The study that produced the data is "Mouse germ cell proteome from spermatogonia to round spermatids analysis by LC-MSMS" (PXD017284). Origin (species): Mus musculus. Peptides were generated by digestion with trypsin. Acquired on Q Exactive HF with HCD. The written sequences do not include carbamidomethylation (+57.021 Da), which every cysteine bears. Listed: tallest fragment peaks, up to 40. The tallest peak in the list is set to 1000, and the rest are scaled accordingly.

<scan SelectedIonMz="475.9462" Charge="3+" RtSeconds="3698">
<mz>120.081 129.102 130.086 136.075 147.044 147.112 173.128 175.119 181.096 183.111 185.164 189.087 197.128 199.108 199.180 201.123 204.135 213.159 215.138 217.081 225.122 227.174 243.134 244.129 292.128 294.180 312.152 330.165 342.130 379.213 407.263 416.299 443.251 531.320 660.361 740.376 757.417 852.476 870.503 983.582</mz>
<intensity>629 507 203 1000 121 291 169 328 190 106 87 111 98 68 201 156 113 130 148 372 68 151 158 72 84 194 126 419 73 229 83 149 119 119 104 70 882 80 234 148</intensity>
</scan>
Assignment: ISELLLPEDLKR
Estimated probability: 0.99
Chemical formula: C64H112N16O20; Theoretical neutral mass: 1424.8239 Da; Mass error: -5.0 ppm; Intensity explained: 39%; Bond coverage: 9 of 11; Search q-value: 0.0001; Measured neutral mass: 1424.817 Da
What each peak is: {"173.128": "a2", "175.119": "y1", "183.111": "b2-H2O", "201.123": "b2", "312.152": "b3-H2O", "330.165": "b3", "342.130": "PED internal", "379.213": "y6++", "416.299": "y3", "443.251": "b4", "531.320": "y4", "660.361": "y5", "757.417": "y6", "870.503": "y7", "983.582": "y8"}